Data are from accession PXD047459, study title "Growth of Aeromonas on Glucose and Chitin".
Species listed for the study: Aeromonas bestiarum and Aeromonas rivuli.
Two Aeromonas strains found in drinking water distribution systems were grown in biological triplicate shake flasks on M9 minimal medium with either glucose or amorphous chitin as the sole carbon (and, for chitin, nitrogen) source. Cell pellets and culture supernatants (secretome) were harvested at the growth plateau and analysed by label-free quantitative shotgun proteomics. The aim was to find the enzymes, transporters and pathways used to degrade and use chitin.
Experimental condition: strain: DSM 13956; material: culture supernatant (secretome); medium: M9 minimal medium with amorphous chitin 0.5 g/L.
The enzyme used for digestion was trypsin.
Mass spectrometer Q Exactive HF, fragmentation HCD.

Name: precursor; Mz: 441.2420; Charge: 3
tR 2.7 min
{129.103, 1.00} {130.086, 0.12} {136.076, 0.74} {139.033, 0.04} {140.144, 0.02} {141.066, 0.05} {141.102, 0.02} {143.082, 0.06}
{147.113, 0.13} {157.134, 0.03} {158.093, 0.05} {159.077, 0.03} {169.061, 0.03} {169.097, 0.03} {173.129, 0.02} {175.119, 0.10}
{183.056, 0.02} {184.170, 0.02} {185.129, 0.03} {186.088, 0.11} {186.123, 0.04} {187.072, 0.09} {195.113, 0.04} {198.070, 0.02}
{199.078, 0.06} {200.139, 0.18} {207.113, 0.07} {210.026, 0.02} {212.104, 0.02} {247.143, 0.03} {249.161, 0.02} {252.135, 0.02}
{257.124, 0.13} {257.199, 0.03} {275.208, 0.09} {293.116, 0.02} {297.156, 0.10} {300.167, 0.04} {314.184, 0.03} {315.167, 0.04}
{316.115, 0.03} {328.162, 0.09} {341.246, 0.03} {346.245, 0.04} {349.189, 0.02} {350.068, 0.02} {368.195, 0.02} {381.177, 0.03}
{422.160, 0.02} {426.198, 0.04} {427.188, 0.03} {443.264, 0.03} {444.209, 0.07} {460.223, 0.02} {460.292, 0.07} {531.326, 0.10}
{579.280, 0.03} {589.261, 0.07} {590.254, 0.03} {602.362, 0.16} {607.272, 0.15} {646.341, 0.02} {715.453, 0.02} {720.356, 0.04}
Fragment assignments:
129.103 → y1-H2O
130.086 → y1-NH3
136.076 → immonium Y
143.082 → int. AA
147.113 → y1
157.134 → int. LA-CO
158.093 → int. AN-CO
159.077 → int. GE-CO
169.061 → int. GE-H2O
169.097 → b2-NH3
185.129 → int. LA
186.088 → int. AN
186.123 → b2
187.072 → int. GE
200.139 → int. AK
257.124 → int. AAN
257.199 → y2-H2O
275.208 → y2
293.116 → int. EY
297.156 → b3-H2O
314.184 → int. NAK
315.167 → b3
316.115 → int. GEE
328.162 → int. AANA
346.245 → y3
422.160 → int. EEY
426.198 → b4-H2O
443.264 → y4-NH3
444.209 → b4
460.292 → y4
531.326 → y5
579.280 → a5
589.261 → b5-H2O
602.362 → y6
607.272 → b5
715.453 → y7
720.356 → b6
Peptide call: KGEEYLAANAKK (confidence 99%)
Formula: C58H96N16O19 | Monoisotopic mass: 1320.7038 Da | Explained intensity: 83% | Cleavages seen: 10 of 11 | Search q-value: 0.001